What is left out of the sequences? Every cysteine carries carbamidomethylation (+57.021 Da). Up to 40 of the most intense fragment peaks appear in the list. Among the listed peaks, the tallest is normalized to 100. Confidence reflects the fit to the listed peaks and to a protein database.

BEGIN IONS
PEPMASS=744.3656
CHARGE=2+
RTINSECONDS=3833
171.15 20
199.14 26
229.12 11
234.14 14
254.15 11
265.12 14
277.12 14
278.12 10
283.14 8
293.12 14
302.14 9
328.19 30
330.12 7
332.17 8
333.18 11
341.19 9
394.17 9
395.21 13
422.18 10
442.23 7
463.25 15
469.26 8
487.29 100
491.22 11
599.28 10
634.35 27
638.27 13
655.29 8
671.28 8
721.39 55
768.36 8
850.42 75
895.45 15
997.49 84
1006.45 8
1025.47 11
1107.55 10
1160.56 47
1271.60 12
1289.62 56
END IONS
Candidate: VVEYFESFPGVSK
Confidence: 0.99
Calculated mass: 1486.7344 Da
Precursor mass error: -11.9 ppm
Share of listed intensity explained: 67%
Cleavages seen: 8 of 12
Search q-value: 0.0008
Ion assignments: y2 at 234.14 | y5 at 487.29 | y6 at 634.35 | y7 at 721.39 | y8 at 850.42 | y9 at 997.49 | y10 at 1160.56 | y11 at 1289.62 | b2 at 199.14 | b3 at 328.19 | y11-H2O at 1271.60 | a2 at 171.15 | VE internal at 229.12

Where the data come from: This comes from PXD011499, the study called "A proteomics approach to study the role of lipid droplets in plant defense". Sample origin: Arabidopsis thaliana. Recorded for this sample: material: leaf lipid droplets. Protease: trypsin. Instrument used: TripleTOF 5600.